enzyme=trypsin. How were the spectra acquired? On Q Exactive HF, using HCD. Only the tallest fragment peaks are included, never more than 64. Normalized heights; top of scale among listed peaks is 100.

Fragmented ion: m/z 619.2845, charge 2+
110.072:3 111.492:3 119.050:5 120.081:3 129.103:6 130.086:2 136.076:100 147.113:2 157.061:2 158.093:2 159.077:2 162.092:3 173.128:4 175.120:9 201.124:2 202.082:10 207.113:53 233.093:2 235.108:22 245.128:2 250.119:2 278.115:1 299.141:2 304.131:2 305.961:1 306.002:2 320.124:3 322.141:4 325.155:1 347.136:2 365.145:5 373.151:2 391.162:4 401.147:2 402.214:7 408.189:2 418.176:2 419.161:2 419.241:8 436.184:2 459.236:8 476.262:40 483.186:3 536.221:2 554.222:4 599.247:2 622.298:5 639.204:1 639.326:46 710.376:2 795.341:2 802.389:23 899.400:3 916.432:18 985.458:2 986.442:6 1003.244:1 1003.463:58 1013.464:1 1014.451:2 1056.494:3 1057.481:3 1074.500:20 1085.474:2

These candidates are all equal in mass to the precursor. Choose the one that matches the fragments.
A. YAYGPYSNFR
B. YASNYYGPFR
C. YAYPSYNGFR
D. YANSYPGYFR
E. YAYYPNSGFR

Choose B, YASNYYGPFR.

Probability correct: 99%
Peak labels: 175.12 y1 +R, 419.24 y3 +PF, 476.26 y4 +G, 639.33 y5 +Y, 802.39 y6 +Y, 916.43 y7 +N, 1003.46 y8 +S, 1074.50 y9 +A, 235.11 b2 +YA, 322.14 b3 +S, 436.18 b4 +N, 599.25 b5 +Y, 158.09 y1-NH3, 402.21 y3-NH3, 459.24 y4-NH3, 622.30 y5-NH3, 899.40 y7-NH3, 985.46 y8-H2O, 986.44 y8-NH3, 1056.49 y9-H2O, 1057.48 y9-NH3, 304.13 b3-H2O, 418.18 b4-H2O, 419.16 b4-NH3, 207.11 a2, 408.19 a4, 159.08 internal AS, 202.08 internal SN, 245.13 internal PF, 250.12 internal NY-CO, 278.12 internal NY, 347.14 internal SNY-H2O, 365.15 internal SNY, 120.08 imm(F), 136.08 imm(Y)